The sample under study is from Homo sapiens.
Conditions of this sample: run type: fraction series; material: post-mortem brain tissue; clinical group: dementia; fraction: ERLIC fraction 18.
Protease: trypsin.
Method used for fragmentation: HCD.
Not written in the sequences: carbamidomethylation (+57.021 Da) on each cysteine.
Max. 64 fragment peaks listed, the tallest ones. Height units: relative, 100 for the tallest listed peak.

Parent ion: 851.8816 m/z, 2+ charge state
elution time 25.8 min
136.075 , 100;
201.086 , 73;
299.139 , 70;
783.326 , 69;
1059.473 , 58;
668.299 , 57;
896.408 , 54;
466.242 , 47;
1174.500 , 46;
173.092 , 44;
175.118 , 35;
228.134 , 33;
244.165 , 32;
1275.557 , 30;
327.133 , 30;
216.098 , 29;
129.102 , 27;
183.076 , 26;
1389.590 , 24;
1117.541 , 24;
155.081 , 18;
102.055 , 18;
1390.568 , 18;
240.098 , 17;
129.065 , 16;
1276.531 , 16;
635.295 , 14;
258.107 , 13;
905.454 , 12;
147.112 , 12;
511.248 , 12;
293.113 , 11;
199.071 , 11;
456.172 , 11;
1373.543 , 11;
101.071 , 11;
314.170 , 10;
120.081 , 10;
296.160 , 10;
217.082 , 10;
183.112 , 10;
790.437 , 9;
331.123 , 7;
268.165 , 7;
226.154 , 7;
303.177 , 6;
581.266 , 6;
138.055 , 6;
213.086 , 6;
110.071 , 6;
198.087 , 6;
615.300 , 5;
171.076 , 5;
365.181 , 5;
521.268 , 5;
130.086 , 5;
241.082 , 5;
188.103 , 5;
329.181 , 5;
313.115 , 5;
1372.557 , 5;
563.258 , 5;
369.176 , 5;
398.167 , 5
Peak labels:
  136.075 Imm-Y
  201.086 b2
  783.326 y6
  1059.473 y8
  668.299 y5
  896.408 y7
  466.242 y3
  1174.500 y9
  173.092 a2
  175.118 y1
  228.134 internal LN
  1275.557 y10
  216.098 internal NT
  183.076 b2-H2O
  1389.590 y11
  102.055 a1
  511.248 b5-H2O
  199.071 internal TD-H2O
  101.071 Imm-Q
  314.170 b3
  296.160 b3-H2O
  217.082 internal TD
  331.123 internal NTD
  303.177 y2
  581.266 y4
  198.087 internal NT-H2O
  188.103 internal NT-CO
  329.181 internal LNT
  313.115 internal NTD-H2O
  1372.557 y11-NH3
  563.258 y4-H2O
Best hit: Q[Deamidated]ALNTDYLDSDYQR
Confidence: 0.99
Molecular formula: C72H107N19O29; Calculated mass: 1701.7482 Da; Share of listed intensity explained: 65%; Taxon: Homo sapiens; Precursor neutral mass: 1701.749 Da